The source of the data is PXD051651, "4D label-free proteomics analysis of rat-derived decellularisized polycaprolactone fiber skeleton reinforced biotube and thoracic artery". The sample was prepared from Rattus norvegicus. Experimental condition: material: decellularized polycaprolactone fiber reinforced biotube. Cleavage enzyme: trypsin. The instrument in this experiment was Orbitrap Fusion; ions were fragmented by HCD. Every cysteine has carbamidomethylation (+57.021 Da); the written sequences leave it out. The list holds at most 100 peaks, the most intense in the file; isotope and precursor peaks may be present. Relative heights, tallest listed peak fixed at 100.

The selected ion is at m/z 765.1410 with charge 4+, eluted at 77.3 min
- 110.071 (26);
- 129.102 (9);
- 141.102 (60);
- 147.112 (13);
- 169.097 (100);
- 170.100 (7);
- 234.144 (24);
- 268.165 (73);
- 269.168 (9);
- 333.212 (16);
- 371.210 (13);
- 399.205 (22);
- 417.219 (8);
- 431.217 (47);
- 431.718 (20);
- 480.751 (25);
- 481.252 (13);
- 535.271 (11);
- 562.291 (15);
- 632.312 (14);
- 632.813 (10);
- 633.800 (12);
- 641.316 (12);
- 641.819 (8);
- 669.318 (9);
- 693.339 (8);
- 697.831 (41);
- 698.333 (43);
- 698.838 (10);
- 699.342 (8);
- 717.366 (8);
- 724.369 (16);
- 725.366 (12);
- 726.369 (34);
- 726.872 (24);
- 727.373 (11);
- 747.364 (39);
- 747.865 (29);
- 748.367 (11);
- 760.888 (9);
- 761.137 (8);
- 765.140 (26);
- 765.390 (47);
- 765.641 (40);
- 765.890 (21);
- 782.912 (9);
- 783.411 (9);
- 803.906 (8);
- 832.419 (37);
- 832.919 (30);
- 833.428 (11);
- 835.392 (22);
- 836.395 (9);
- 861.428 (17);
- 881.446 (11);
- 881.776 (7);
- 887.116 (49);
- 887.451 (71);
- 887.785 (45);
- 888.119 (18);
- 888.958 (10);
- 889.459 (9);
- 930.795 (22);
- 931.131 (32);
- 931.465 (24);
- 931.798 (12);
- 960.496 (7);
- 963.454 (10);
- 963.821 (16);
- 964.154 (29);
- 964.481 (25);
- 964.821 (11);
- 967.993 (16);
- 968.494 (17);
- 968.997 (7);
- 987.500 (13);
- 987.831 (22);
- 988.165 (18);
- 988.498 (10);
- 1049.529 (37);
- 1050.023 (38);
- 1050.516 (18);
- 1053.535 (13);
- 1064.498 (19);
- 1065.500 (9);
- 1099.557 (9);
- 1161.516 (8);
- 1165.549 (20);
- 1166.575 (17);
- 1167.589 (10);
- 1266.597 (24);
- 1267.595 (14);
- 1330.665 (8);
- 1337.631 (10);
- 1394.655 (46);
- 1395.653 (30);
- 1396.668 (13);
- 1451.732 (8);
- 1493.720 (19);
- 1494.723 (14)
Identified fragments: 110.071 = immonium H | 129.102 = y(1)-H2O | 141.102 = a(2) | 147.112 = y(1) | 169.097 = b(2) | 170.100 = b(2) 13C | 234.144 = y(2) | 268.165 = b(3) | 269.168 = b(3) 13C | 333.212 = y(3) | 371.210 = a(4) | 399.205 = b(4) | 431.217 = b(8)++ | 431.718 = b(8)++ 13C | 480.751 = b(9)++ | 481.252 = b(9)++ 13C | 535.271 = y(5) | 632.312 = b(12)-H2O++ | 632.813 = b(12)-H2O++ 13C | 633.800 = y(11)++ | 641.316 = b(12)++ | 641.819 = b(12)++ 13C | 669.318 = y(12)++ | 697.831 = y(13)++ | 698.333 = y(6) | 699.342 = y(6) 13C | 717.366 = b(14)-H2O++ | 724.369 = b(7) | 725.366 = b(7) 13C | 726.369 = b(14)++ | 726.872 = b(14)++ 13C | 727.373 = b(14)++ 13C2 | 747.364 = y(14)++ | 747.865 = y(14)++ 13C | 748.367 = y(14)++ 13C2 | 760.888 = p-NH3++++ | 761.137 = p-NH3++++ 13C | 765.140 = p++++ | 765.390 = p++++ 13C | 765.641 = p++++ 13C2 | 765.890 = p++++ 13C3 | 782.912 = b(15)++ | 783.411 = b(15)++ 13C | 803.906 = y(15)++ | 832.419 = y(16)++ | 832.919 = y(16)++ 13C | 833.428 = a(8) | 835.392 = y(7) | 836.395 = y(7) 13C | 861.428 = b(8) | 887.116 = y(25)+++ | 887.451 = y(25)+++ 13C | 887.785 = y(25)+++ 13C2 | 888.119 = y(25)+++ 13C3 | 888.958 = y(17)++ | 889.459 = y(17)++ 13C | 930.795 = y(26)+++ | 931.131 = y(26)+++ 13C | 931.465 = y(26)+++ 13C2 | 931.798 = y(26)+++ 13C3 | 960.496 = b(9) | 963.454 = y(8) | 963.821 = y(27)+++ | 964.154 = y(27)+++ 13C | 964.481 = y(27)+++ 13C2 | 964.821 = y(27)+++ 13C3 | 967.993 = y(19)++ | 968.494 = y(19)++ 13C | 968.997 = y(19)++ 13C2 | 987.500 = y(28)+++ | 987.831 = y(28)+++ 13C | 988.165 = y(28)+++ 13C2 | 988.498 = y(28)+++ 13C3 | 1049.529 = y(20)++ | 1050.023 = y(20)++ 13C | 1050.516 = y(20)++ 13C2 | 1064.498 = y(9) | 1065.500 = y(9) 13C | 1165.549 = y(10) | 1266.597 = y(11) | 1267.595 = y(11) 13C | 1337.631 = y(12) | 1394.655 = y(13) | 1395.653 = y(13) 13C | 1396.668 = y(13) 13C2 | 1451.732 = b(14) | 1493.720 = y(14) | 1494.723 = y(14) 13C
Assignment: PAVMPIDHVYGTLGIVGATTTQHYSDVSK
Assignment confidence: secure
Lower-ranked matches: none
Modified residues: none
Molecular formula: C136H213N35O43S
Calculated mass: 3056.5277 Da
Error: +2.3 ppm
Matched intensity: 94%
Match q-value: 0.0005
Order not fixed by the main ion series: P5-D7, G11-T12, S25-D26